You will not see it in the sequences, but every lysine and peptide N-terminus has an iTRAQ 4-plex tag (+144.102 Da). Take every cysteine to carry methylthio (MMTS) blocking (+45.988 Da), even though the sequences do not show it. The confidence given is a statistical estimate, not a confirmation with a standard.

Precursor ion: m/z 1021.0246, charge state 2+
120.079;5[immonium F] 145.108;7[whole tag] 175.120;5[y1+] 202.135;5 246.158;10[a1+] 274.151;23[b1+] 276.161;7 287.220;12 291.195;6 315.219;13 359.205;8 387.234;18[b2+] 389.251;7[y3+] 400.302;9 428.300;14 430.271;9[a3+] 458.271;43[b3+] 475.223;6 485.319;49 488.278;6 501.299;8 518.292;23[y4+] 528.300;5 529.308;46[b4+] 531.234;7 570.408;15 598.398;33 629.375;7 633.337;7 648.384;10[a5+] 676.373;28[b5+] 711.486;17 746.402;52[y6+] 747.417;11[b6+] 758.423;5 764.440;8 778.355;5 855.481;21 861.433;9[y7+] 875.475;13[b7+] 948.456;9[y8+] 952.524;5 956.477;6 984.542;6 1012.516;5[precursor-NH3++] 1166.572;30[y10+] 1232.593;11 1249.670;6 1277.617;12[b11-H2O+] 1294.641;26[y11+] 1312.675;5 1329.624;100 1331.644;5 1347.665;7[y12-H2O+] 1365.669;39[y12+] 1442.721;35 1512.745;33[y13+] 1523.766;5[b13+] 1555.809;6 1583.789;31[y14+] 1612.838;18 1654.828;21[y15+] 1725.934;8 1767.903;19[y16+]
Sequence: ELAAFAQFASDLDEITR [secure, 99%]
Chemical formula: C88[13C]3H141N22[15N]O30; Monoisotopic mass: 2040.0286 Da; Mass error: +3.0 ppm; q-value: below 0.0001; Protein: ATP synthase subunit alpha (atpA, B5ER44); Location: 403-419; Protein's organism: Acidithiobacillus ferrooxidans

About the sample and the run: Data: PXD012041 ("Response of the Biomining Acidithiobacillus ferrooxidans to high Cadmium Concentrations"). The sample was sourced from Acidithiobacillus ferrooxidans ATCC 53993. The sample: strain: ATCC 53993; material: cells; itraq mix: control (114), adapted to 100 mM CdSO4 (115), 60 min shock in 75 mM CdSO4 (116). The peptides result from digestion with trypsin. These spectra were measured on TripleTOF 5600.